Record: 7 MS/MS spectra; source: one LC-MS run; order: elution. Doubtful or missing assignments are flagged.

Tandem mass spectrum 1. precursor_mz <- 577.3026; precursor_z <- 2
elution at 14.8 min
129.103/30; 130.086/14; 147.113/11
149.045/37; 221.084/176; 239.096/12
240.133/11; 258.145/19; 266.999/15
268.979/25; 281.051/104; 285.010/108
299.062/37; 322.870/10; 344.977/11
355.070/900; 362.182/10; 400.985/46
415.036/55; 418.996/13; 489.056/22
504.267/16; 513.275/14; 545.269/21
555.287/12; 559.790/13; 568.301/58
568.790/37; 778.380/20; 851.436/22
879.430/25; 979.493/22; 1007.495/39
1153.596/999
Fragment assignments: y1 +K = 147.113, b2 +KE = 258.145, b7 = 879.430, b8 +Q = 1007.495, y1-H2O = 129.103, y1-NH3 = 130.086, b2-H2O = 240.133, a7 = 851.436, a8 = 979.493, parent-H2O^2+ = 568.301, parent-NH3^2+ = 568.790, parent = 1153.596
Best hit: KEHNELQQK (confidence 90%)
Chemical formula: C48H80N16O17
Mass error: +1.7 ppm
Intensity explained: 43%
Bonds covered: 3 of 8
Protein: Disheveled-associated activator of morphogenesis 1 (DAAM1, Q9Y4D1)
Protein's organism: Homo sapiens

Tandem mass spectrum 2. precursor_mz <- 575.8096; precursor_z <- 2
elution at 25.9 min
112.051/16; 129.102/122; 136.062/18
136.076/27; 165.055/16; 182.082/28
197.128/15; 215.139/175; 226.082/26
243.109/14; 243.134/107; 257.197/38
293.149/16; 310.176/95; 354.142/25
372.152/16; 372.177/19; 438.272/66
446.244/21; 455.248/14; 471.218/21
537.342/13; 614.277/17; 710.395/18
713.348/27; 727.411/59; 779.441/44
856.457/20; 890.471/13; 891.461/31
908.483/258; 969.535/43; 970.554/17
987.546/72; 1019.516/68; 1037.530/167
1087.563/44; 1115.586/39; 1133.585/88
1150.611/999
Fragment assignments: y1 +Y = 182.082, y2 +K = 310.176, y3 +K = 438.272, y4 +V = 537.342, y6 +NQ = 779.441, y7 +E = 908.483, y8 +E = 1037.530, b2 +LE = 243.134, b3 +E = 372.177, b5 +NQ = 614.277, b6 +V = 713.348, b8 +KK = 969.535, y2-NH3 = 293.149, y7-H2O = 890.471, y7-NH3 = 891.461, y8-H2O = 1019.516, a2 = 215.139, parent = 1150.611, int NQ = 243.109, int KK = 257.197, int ENQ-H2O = 354.142, int ENQ = 372.152, int ENQV = 471.218, imm. Y = 136.076
Best hit: LEENQVKKY (confidence 99%)
Chemical formula: C51H83N13O17
Mass error: +1.4 ppm
Intensity explained: 79%
Bonds covered: 7 of 8
Protein: Structural maintenance of chromosomes protein 1A (SMC1A, Q14683)
Protein's organism: Homo sapiens

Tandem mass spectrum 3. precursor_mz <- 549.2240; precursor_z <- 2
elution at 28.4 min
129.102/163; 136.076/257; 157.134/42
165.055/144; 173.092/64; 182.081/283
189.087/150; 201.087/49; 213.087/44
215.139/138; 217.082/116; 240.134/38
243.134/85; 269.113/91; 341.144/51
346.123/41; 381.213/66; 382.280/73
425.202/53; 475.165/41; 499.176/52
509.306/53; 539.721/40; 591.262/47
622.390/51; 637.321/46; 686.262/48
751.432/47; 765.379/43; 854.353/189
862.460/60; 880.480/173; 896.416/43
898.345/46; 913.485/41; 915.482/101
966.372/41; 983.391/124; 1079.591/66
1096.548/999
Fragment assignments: y1 +Y = 182.081, y2 +S = 269.113, b5-NH3 = 499.176, b9-H2O = 898.345, imm. Y = 136.076
Best hit: QESNGPTDSY (confidence 60%)
Likely interfering peptide: SEEELKKAY (2+), giving b2 = 217.082, b3 = 346.123, y3 = 381.213, b4 = 475.165, y4 = 509.306, y5 = 622.390, y6 = 751.432, y7 = 880.480, b8 = 915.482

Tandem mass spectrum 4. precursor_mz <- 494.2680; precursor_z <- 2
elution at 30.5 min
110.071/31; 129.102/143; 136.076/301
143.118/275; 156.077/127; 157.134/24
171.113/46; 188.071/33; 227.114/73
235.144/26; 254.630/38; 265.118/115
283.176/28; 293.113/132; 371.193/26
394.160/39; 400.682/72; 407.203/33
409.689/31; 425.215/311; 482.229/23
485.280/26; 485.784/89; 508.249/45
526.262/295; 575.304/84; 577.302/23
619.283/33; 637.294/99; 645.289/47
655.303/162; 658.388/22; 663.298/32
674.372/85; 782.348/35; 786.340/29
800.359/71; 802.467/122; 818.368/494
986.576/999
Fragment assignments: none
Best hit: KEATAPGKW (confidence 60%)
Likely interfering peptide: AVYETPTAH (2+), giving y1 = 156.077, b2 = 171.113, y2 = 227.114, y4 = 425.215, y5 = 526.262, y6 = 655.303, y7 = 818.368

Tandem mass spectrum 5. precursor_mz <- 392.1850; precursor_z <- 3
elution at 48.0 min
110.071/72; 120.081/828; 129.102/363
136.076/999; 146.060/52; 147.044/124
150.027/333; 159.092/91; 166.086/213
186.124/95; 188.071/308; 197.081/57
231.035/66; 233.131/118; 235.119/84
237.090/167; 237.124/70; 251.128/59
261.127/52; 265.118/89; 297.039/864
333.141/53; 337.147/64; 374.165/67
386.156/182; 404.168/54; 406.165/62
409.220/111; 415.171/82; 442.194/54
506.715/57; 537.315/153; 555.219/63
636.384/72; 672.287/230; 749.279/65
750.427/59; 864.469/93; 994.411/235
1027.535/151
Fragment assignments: b3 +HEH = 404.168, b6 +PGN = 672.287, b3-H2O = 386.156, imm. H = 110.071, imm. W = 159.092
Best hit: HEHPGNLNAW (confidence 60%)
Likely interfering peptide: FYNNVKSRF (3+), giving y1 = 166.086, y3 = 409.220, y4 = 537.315, y5 = 636.384, y6 = 750.427, y7 = 864.469, y8 = 1027.535

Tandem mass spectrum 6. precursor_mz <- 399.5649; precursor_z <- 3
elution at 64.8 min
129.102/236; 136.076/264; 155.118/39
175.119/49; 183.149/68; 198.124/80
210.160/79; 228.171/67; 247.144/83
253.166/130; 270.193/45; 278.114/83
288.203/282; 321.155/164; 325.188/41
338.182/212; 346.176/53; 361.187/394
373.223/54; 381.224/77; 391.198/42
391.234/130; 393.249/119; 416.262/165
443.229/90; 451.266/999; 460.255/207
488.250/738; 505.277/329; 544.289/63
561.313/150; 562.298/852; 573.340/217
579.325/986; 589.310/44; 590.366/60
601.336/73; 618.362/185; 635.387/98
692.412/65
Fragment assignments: y2 +RY = 338.182, y3 +I = 451.266, y4 +Q = 579.325, y5 +I = 692.412, b2 +KV = 228.171, b3 +Y = 391.234, b4 +N = 505.277, b5 +I = 618.362, y2-NH3 = 321.155, y4-H2O = 561.313, y4-NH3 = 562.298, b2-H2O = 210.160, b3-H2O = 373.223, b4-NH3 = 488.250, b5-NH3 = 601.336, a5 = 590.366, int IR = 270.193, int YN = 278.114, int YNI = 391.198, imm. Y = 136.076
Best hit: KVYNIQIRY (confidence 99%)
Chemical formula: C56H89N15O14
Mass error: +1.3 ppm
Intensity explained: 69%
Bonds covered: 6 of 8
Protein: Lymphocyte cytosolic protein 2 (LCP2, Q13094)
Protein's organism: Homo sapiens

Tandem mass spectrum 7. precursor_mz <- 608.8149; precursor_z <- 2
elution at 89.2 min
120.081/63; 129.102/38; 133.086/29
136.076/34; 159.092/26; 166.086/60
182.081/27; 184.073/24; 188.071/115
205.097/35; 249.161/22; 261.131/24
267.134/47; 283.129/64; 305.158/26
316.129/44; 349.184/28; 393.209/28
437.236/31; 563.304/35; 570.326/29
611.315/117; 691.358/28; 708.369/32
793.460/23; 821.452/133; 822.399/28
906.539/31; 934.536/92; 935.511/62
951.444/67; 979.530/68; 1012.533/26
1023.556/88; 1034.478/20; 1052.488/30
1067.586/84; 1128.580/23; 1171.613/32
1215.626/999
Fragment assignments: y1 +W = 205.097, b9 = 1012.533, y2-H2O = 316.129, imm. W = 159.092
Best hit: EEALKQLAEW (confidence 60%)
Likely interfering peptide: KFMGVQMETF (2+), giving y1 = 166.086, y2 = 267.134, b5 = 563.304, b6 = 691.358, b7 = 822.399, b8 = 951.444, b9 = 1052.488

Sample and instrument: Sample organism: Homo sapiens. Sample conditions: material: primary tumor tissue (sigmoid colon); clinical group: colon adenocarcinoma; extract: HLA class I peptides (W6/32 immunoprecipitation). Peptides analyzed as is, no protease digest. Instrument: Orbitrap Ascend.